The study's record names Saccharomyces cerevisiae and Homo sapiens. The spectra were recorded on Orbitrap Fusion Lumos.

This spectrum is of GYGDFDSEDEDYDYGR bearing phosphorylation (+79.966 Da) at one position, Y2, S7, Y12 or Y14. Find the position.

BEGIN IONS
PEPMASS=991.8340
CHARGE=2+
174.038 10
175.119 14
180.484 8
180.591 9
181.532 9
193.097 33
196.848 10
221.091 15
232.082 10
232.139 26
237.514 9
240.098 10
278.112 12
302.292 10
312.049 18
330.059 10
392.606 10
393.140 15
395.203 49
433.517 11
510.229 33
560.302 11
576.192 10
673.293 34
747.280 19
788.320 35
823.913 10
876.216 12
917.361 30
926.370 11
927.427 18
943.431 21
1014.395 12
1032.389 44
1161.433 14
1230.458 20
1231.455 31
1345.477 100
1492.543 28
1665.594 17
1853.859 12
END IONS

The site is S7, and the peptide is written GYGDFDS[Phospho]EDEDYDYGR. The signal assigned to b2 at 221.091, b3 at 278.112 and b4 at 393.140 is compatible with S7 and not with Y2. The modification must be on S7, not on Y12, to fit y5 at 673.293, y6 at 788.320 and y8 at 1032.389. y3 at 395.203, y6 at 788.320 and y8 at 1032.389 will fit S7 but will not fit Y14.

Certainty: 0.99
Peak identities: 175.119 is y1, 193.097 is a2, 221.091 is b2, 232.139 is y2, 278.112 is b3, 393.140 is b4, 395.203 is y3, 510.229 is y4, 673.293 is y5, 788.320 is y6, 917.361 is y7, 1032.389 is y8, 1161.433 is y9, 1230.458 is y10-H3PO4, 1231.455 is y10-H3PO4 isotope, 1345.477 is y11-H3PO4, 1492.543 is y12-H3PO4